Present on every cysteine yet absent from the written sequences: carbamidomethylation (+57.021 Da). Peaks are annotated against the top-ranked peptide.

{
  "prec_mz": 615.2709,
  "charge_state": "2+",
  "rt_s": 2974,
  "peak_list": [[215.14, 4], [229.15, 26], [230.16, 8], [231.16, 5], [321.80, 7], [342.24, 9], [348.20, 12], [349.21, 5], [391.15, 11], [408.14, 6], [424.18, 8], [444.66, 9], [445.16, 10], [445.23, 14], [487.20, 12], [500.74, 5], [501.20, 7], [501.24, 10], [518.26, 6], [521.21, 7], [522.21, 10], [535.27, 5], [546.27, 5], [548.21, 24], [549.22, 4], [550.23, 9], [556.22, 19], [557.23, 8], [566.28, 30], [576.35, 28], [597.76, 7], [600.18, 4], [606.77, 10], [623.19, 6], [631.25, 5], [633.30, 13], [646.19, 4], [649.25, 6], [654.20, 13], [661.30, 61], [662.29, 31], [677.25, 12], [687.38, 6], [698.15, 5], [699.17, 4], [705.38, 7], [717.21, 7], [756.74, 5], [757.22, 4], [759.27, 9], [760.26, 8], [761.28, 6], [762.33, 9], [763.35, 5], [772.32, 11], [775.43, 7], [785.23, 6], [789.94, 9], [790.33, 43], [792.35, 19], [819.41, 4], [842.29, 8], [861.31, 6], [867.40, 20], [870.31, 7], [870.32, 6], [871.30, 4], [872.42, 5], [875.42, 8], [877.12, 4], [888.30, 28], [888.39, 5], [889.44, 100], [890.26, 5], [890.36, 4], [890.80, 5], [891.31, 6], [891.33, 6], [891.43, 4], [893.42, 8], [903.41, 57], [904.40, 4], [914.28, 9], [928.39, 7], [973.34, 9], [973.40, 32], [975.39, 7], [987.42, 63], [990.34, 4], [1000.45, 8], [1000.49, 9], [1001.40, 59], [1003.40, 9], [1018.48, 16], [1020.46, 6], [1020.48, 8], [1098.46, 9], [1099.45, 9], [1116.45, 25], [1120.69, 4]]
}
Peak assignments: a2 = 215.14; y2 = 229.15; y3 = 342.24; b7++ = 444.66; y8-H3PO4++ = 445.23; b9-H3PO4++ = 500.74; b8++ = 501.20; b5-H3PO4 = 556.22; precursor-H3PO4++ = 566.28; y5 = 576.35; precursor-NH3++ = 606.77; b5 = 654.20; y6-H2O = 687.38; y6 = 705.38; b7-H3PO4 = 790.33; b7-H2O = 870.31; b7 = 888.30; y8-H3PO4 = 889.44; b8-H3PO4 = 903.41; a8 = 973.40; y8 = 987.42; b9-H3PO4 = 1000.49; b8 = 1001.40; y9-H3PO4 = 1018.48; b9 = 1098.46; y9 = 1116.45
Hits: {"IEDS[Phospho]EPHIPL": 0.99}
Mods: phosphorylation on S4
Elemental formula: C51H81N12O21P
Explained intensity: 50%
Backbone bonds with an ion: 7 of 9
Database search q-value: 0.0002
From protein: Plasma membrane calcium-transporting ATPase 1 (ATP2B1, P20020)

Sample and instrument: The sample was prepared from Homo sapiens. Digest: trypsin. Spectrometer: autoflex.